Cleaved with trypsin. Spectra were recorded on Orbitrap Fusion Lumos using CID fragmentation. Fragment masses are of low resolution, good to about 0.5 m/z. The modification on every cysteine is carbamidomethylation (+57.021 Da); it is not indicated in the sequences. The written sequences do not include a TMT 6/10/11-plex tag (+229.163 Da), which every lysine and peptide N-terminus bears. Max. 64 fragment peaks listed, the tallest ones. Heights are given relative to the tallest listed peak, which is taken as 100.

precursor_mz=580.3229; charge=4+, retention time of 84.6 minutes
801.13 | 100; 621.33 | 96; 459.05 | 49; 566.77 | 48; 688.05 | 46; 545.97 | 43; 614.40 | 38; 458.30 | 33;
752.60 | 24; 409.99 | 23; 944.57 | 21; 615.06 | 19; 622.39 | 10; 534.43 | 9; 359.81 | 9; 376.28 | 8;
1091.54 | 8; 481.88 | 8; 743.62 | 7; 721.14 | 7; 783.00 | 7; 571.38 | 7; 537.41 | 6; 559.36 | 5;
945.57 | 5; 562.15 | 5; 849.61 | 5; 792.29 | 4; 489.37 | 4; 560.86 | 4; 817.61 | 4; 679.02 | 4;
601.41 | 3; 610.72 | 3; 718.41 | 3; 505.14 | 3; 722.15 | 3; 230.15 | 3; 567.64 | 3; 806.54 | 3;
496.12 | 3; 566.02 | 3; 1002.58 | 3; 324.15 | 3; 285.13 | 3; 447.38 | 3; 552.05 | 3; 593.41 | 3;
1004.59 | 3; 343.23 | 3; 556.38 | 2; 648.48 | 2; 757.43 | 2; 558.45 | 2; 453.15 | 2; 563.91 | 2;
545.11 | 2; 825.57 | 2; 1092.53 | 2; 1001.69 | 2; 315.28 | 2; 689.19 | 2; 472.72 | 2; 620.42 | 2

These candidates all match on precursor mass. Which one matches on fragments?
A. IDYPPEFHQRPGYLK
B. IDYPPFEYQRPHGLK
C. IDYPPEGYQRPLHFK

A
Per candidate, the matched b and y ions number 27 for A, 19 for B and 15 for C.

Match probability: 99%
Fragment ions: a1 315.28 | b1 343.23 | b4^2+ 359.81 | y1 376.28 | y8^3+ 409.99 | b2 458.30 | y9^3+ 459.05 | y2 489.37 | y11^3+ 534.43 | y7^2+ 545.97 | y12^3+ 566.77 | a3 593.41 | y8^2+ 614.40 | b8^2+ 615.06 | b3 621.33 | b3 isotope 622.39 | y9^2+ 688.05 | b4 718.41 | y10^2+ 752.60 | y11^2+ 801.13 | y5 806.54 | y12^2+ 849.61 | b6 or y6-H2O 944.57 | b7 1091.54 | b7 isotope 1092.53